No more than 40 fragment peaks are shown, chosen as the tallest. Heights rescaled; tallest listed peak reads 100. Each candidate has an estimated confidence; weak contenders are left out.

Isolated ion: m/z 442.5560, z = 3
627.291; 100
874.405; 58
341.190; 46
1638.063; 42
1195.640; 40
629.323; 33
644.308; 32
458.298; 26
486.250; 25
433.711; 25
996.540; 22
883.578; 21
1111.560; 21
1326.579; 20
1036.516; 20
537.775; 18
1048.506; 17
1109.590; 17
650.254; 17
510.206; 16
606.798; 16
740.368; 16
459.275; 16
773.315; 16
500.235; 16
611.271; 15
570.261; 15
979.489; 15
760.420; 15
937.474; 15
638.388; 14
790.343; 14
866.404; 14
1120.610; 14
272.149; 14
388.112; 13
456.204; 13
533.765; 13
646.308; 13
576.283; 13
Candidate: none found
Observed mass: 1324.646 Da

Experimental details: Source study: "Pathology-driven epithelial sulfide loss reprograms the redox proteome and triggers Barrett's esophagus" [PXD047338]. Organism: Homo sapiens. Recorded for this sample: material: esophageal biopsy. Peptides were produced with trypsin as the protease. Spectra from timsTOF Pro 2.